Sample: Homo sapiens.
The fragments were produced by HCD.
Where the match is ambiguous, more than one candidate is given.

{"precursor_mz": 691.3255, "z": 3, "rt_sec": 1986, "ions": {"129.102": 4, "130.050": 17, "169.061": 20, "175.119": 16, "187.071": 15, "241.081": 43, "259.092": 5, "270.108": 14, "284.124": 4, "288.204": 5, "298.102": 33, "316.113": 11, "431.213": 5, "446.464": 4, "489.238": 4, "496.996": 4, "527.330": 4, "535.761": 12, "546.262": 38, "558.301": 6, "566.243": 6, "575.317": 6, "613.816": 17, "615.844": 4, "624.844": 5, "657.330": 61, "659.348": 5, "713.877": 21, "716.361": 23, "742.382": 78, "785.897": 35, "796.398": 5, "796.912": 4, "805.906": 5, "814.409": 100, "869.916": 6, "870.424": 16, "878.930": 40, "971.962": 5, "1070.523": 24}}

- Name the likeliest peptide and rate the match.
  EGEEGSGLSRPGEAGLGGQER
Match probability: 99%
Could also be: none

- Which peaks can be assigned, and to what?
  b2-H2O at 169.061 | y1 at 175.119 | b2 at 187.071 | internal EE-H2O at 241.081 | internal EE at 259.092 | internal PGE at 284.124 | b3-H2O at 298.102 | b3 at 316.113 | y4 at 489.238 | y11 2+ at 535.761 | y5 at 546.262 | y12 2+ at 613.816 | y13 2+ at 657.330 | y6 at 659.348 | y14 2+ at 713.877 | y7 at 716.361 | y15 2+ at 742.382 | y16 2+ at 785.897 | y17 2+ at 814.409 | y18-NH3 2+ at 870.424 | y18 2+ at 878.930 | y20 2+ at 971.962 | y11 at 1070.523

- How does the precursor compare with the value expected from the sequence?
  Since the calculated m/z is 691.3262, the error works out to -0.9 ppm.

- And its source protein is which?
  Zinc finger protein 219 (ZNF219, Q9P2Y4), residues 702 to 722.